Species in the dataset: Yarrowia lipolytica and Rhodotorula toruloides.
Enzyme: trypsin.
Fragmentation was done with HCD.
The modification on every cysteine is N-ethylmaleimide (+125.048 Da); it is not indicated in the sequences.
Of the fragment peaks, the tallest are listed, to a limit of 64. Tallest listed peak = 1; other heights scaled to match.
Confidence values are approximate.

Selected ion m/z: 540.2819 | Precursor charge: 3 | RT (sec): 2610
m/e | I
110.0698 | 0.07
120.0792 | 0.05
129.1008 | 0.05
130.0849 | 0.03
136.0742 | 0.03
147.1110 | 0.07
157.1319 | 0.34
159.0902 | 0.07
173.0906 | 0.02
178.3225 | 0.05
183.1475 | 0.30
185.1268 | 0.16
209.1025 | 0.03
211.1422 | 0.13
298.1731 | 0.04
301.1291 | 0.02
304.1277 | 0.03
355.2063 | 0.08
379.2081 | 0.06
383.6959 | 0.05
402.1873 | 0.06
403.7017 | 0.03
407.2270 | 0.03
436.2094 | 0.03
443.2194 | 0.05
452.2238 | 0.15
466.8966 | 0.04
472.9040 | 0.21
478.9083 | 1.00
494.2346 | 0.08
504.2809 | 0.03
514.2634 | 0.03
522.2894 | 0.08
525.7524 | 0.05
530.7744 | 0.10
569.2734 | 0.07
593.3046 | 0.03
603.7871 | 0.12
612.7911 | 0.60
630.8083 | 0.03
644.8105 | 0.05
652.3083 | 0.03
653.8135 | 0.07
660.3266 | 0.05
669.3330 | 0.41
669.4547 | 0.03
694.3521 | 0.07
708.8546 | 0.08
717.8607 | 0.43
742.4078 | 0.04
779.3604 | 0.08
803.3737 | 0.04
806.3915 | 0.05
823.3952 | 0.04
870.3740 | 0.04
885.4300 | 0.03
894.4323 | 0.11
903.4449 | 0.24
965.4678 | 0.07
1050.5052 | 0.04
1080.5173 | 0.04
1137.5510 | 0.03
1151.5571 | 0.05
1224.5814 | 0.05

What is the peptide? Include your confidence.
1. ALPLSSFPHQADAHK, 99%

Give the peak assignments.
mz,ion
478.9083,y13^3
612.7911,y11^2
717.8607,y13^2
669.3330,y6
157.1319,a2
183.1475,int LP-28
903.4449,y8
185.1268,b2
452.2238,y8^2
211.1422,int LP
603.7871,y11-18^2
530.7744,b10-18^2
708.8546,y13-18^2
355.2063,y3
110.0698,imm. H
147.1110,y1
569.2734,y10^2
660.3266,y12-18^2
525.7524,y9^2
1224.5814,y11
443.2194,y8-18^2
129.1008,y1-18
806.3915,y7
120.0792,imm. F
1050.5052,y9
209.1025,int AH
403.7017,y7^2
130.0849,y1-17
652.3083,y6-17
885.4300,y8-18
1137.5510,y10